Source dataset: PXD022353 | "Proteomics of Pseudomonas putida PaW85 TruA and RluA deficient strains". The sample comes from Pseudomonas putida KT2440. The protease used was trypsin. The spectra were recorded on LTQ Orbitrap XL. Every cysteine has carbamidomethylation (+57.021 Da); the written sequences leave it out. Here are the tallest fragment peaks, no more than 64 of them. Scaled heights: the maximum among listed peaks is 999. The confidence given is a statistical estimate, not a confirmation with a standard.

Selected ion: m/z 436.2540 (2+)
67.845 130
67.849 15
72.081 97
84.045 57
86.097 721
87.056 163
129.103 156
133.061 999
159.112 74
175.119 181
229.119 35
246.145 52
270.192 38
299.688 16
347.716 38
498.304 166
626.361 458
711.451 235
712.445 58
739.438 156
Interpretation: IRVEQLN
ID confidence: 0.98
Formula: C37H66N12O12
Monoisotopic mass: 870.4923 Da
Error: +1.3 ppm
Explained intensity: 83%
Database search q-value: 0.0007
Species: Pseudomonas putida
Observed mass: 870.493 Da
Residues the ladder does not order: I1-R2, V3-E4
Matched peaks: [(72.081, "V immonium"), (84.045, "E-H2O immonium"), (86.097, "L/I immonium"), (87.056, "N immonium"), (133.061, "y1"), (229.119, "y2-NH3"), (246.145, "y2"), (270.192, "b2"), (498.304, "b4"), (626.361, "b5"), (711.451, "a6"), (739.438, "b6")]